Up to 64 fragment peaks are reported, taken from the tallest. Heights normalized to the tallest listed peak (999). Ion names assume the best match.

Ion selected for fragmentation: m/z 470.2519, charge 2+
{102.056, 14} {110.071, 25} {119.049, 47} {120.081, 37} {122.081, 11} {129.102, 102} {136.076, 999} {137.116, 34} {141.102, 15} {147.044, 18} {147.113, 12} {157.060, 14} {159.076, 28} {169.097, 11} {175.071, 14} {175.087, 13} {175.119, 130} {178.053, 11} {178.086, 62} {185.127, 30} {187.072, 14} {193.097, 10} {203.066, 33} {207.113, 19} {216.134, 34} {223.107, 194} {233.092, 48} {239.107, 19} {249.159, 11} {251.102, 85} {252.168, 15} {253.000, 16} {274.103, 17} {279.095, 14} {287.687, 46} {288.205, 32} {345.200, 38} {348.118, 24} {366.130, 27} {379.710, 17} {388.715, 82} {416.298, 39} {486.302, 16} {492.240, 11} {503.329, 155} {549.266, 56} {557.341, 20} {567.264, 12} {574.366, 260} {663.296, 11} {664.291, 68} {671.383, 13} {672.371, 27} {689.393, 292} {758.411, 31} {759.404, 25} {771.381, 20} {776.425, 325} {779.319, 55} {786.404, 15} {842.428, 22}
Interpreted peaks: 136.08 (imm. Y), 159.08 (internal AS), 175.07 (internal SD-28), 175.12 (y1), 187.07 (internal DA), 203.07 (internal SD), 216.13 (internal SK), 223.11 (a2), 233.09 (b2-18), 251.10 (b2), 252.17 (y4^2), 274.10 (internal SDA), 287.69 (y5^2), 288.21 (y2), 345.20 (y6^2), 348.12 (b3-18), 366.13 (b3), 379.71 (y7-18^2), 388.72 (y7^2), 416.30 (y3), 486.30 (y4-17), 503.33 (y4), 557.34 (y5-17), 574.37 (y5), 671.38 (y6-18), 672.37 (y6-17), 689.39 (y6), 758.41 (y7-18), 759.40 (y7-17), 776.43 (y7)
Leading candidate: YSDASKLR - 0.99
Theoretical neutral mass: 938.4821 Da; Mass error: +7.6 ppm; Matched intensity: 79%; Bonds covered: 7 of 7; Taxon: Homo sapiens

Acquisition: Origin (species): Homo sapiens. The sample: material: breast tumour tissue (FFPE) spiked with super-SILAC mix. Protease used: trypsin. Fragmentation: HCD.